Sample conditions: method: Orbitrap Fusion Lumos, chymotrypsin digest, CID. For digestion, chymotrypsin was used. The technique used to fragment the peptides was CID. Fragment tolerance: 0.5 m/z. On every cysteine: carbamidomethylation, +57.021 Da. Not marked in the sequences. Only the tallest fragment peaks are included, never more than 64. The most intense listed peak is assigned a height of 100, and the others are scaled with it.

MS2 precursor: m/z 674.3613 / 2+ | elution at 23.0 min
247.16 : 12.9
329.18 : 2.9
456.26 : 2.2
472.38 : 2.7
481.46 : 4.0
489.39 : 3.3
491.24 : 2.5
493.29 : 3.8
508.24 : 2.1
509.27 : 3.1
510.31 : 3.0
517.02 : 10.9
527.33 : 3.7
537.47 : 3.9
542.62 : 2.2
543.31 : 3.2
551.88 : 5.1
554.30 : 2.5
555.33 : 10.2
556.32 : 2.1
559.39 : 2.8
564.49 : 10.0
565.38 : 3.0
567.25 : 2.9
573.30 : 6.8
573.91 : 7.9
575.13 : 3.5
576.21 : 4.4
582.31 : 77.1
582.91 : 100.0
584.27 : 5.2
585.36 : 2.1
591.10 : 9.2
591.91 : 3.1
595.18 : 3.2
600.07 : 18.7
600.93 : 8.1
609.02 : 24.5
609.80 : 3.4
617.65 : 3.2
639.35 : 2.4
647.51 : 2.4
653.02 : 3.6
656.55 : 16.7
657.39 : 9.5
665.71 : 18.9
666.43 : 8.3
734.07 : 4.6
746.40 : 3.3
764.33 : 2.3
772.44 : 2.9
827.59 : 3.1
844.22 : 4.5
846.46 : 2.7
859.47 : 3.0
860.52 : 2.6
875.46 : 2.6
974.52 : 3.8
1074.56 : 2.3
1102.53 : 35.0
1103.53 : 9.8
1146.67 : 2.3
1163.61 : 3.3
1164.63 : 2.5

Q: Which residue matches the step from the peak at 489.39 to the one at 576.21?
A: A gap of 86.82 fits serine (S), residue mass 87.03.

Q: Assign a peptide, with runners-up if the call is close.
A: LAPSSKSTSGGTAAL
Confidence in the match: high, 99%
Not ruled out: none in contention

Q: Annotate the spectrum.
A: 489.39 y6; 576.21 y7; 764.33 y9; 1163.61 y13; 582.31 y13^2+; 456.26 b5; 584.27 b6; 772.44 b8; 859.47 b9; 1074.56 b12; 746.40 y9-H2O; 875.46 y10-NH3; 567.25 b6-NH3; 564.49 b13-H2O^2+; 609.02 b14^2+ or y14-H2O^2+; 585.36 b6 isotope; 1164.63 y13 isotope

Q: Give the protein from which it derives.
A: Immunoglobulin gamma-1 heavy chain (P0DOX5), residues 130 to 144 (other genes whose proteins hold it: 1).

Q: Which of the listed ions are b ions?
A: b5, b6, b8, b9 and b12.